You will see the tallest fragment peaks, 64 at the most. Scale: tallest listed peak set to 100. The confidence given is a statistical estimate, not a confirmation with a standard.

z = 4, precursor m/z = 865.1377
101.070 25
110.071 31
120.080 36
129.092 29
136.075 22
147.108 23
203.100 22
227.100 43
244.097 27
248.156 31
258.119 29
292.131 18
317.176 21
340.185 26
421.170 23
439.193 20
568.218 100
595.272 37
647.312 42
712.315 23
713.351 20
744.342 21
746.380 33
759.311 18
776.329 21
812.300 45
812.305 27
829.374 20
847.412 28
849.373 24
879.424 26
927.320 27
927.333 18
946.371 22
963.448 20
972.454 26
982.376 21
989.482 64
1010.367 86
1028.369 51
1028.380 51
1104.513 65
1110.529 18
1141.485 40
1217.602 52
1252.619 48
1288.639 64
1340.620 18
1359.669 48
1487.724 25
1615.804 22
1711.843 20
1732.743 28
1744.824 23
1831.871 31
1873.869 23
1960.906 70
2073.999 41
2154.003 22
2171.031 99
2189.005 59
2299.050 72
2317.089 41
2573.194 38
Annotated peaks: {"647.312": "y5", "746.380": "y6", "989.482": "y8", "1104.513": "y9", "1217.602": "y10", "1288.639": "y11", "1359.669": "y12", "1487.724": "y13", "1744.824": "y15", "1873.869": "y16", "1960.906": "y17", "2073.999": "y18", "2189.005": "y19", "2317.089": "y20", "568.218": "b4", "812.305": "b6", "927.333": "b7", "1028.380": "b8", "972.454": "y8-NH3", "2171.031": "y19-H2O", "2299.050": "y20-H2O", "421.170": "b3-H2O", "1010.367": "b8-H2O", "101.070": "immonium Q", "110.071": "immonium H", "120.080": "immonium F"}
Candidates, best first:
1) HWDEPM[Oxidation]DTLQDLSEQEQAALDGWVSHFEK, 0.99
Elemental formula: C151H217N39O53S
Monoisotopic mass: 3456.5205 Da
Matched intensity: 55%
Bonds covered: 18 of 28

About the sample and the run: Cleaved with trypsin.